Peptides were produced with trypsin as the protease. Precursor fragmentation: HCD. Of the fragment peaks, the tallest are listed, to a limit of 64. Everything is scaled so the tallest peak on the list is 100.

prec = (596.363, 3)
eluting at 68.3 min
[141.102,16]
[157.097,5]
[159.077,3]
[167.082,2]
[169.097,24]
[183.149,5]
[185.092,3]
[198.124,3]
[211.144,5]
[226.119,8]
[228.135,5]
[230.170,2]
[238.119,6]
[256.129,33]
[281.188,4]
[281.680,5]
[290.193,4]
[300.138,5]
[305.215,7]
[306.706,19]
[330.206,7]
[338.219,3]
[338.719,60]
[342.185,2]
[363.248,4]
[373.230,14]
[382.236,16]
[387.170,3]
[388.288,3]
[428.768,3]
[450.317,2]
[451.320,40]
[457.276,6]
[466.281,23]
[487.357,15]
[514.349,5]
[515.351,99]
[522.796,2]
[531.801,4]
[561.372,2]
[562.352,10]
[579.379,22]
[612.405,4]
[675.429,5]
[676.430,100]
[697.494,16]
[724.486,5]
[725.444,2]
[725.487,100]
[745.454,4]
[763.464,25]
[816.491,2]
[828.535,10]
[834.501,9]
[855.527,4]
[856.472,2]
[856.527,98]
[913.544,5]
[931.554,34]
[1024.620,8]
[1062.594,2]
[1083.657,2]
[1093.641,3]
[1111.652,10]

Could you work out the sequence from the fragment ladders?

Neutral mass 1786.067 Da (precursor m/z 596.363, 3+).

y ladder from the C-terminus, baseline water + proton = 19.018:
y1 451.320: +432.302 = K(+304.21)
y2 579.379: +128.059 = Q
y3 676.430: +97.051 = P
y4 763.464: +87.034 = S
y5 834.501: +71.037 = A
y6 931.554: +97.053 = P
y7 1062.594: +131.040 = M
From the final y ion to the full peptide (MH+): 724.48 = a gap, left open

In the b series, reading runs from the N-terminus and begins at a proton (1.007):
b2 515.351: +514.344 = a gap that may be L/I + P, after taking off the terminal +304.21 (this step gives no order)
b3 612.405: +97.054 = P
b4 725.487: +113.082 = L/I
b5 856.527: +131.040 = M
b7 1024.620: +168.093 = a gap that may be A + P (this step gives no order)
b8 1111.652: +87.032 = S
MH+ - H2O - last b ion: 657.41 = a gap, left open

From these steps alone: [gap 514.344]PLMPASPQK[+304.2071]. L stands for leucine or isoleucine, which have the same mass.

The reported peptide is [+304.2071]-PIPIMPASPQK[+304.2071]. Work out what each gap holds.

Gap 514.344 -> [+304.2071]-PI (514.344)
Peptide mass: 1786.067 Da (calculated).

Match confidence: secure, 99%
Fragment ions: 451.320 -> y1 | 579.379 -> y2 | 290.193 -> y2 2+ | 676.430 -> y3 | 338.719 -> y3 2+ | 763.464 -> y4 | 382.236 -> y4 2+ | 834.501 -> y5 | 931.554 -> y6 | 466.281 -> y6 2+ | 1062.594 -> y7 | 531.801 -> y7 2+ | 515.351 -> b2 | 612.405 -> b3 | 725.487 -> b4 | 856.527 -> b5 | 1024.620 -> b7 | 1111.652 -> b8 | 561.372 -> y2-H2O | 562.352 -> y2-NH3 | 281.680 -> y2-NH3 2+ | 330.206 -> y3-NH3 2+ | 745.454 -> y4-H2O | 373.230 -> y4-H2O 2+ | 816.491 -> y5-H2O | 913.544 -> y6-H2O | 457.276 -> y6-H2O 2+ | 522.796 -> y7-H2O 2+ | 1093.641 -> b8-H2O | 487.357 -> a2 | 697.494 -> a4 | 828.535 -> a5 | 1083.657 -> a8 | 141.102 -> internal-PA-CO | 157.097 -> internal-SP-CO | 159.077 -> internal-AS | 167.082 -> internal-SP-H2O | 169.097 -> internal-PA | 183.149 -> internal-IP-CO | 185.092 -> internal-SP | 198.124 -> internal-PQ-CO | 211.144 -> internal-IP | 226.119 -> internal-PQ | 238.119 -> internal-PAS-H2O | 256.129 -> internal-PAS | 300.138 -> internal-MPA | 342.185 -> internal-PIM | 387.170 -> internal-MPAS | 305.215 -> cleaved tag